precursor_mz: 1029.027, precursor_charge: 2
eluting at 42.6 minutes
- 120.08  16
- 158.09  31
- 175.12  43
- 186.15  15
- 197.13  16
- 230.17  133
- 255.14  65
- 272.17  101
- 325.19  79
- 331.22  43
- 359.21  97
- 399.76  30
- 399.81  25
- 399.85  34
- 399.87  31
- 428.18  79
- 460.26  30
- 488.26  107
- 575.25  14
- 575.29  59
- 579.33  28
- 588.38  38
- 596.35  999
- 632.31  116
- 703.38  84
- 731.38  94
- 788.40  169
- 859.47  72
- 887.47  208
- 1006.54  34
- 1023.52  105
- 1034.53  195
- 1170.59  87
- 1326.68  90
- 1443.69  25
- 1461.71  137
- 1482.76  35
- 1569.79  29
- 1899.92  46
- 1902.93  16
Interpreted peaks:
175.12	y1
272.17	y2
596.35	y5
1023.52	y9
1170.59	y10
1326.68	y12
1482.76	y14
1569.79	y15
359.21	b1
488.26	b2
575.29	b3
632.31	b4
731.38	b5
788.40	b6
887.47	b7
1034.53	b8
1461.71	b12
158.09	y1-NH3
255.14	y2-NH3
579.33	y5-NH3
1443.69	b12-H2O
331.22	a1
460.26	a2
703.38	a5
859.47	a7
1006.54	a8
197.13	int PV
325.19	int PVQ
428.18	int PSQD
120.08	immonium F
230.17	tag ion
Putative peptide: [TMT6plex]-EESGVGVFPSQDPVQPR
Conf.: 0.99
Modified residues: a TMT 6/10/11-plex tag on the N-terminus; Intensity explained: 93%; Bonds covered: 11 of 16; Protein: Synergin gamma (Synrg, Q9JKC9); Residues: 370-386; Protein's organism: Rattus norvegicus; Precursor neutral mass: 2056.039 Da; Residues the ladder does not order: P9-D12, P13-Q15

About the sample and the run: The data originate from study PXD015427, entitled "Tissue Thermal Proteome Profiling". Sample source (organism): Rattus norvegicus. Digestion enzyme: trypsin. Setup: Q Exactive, HCD.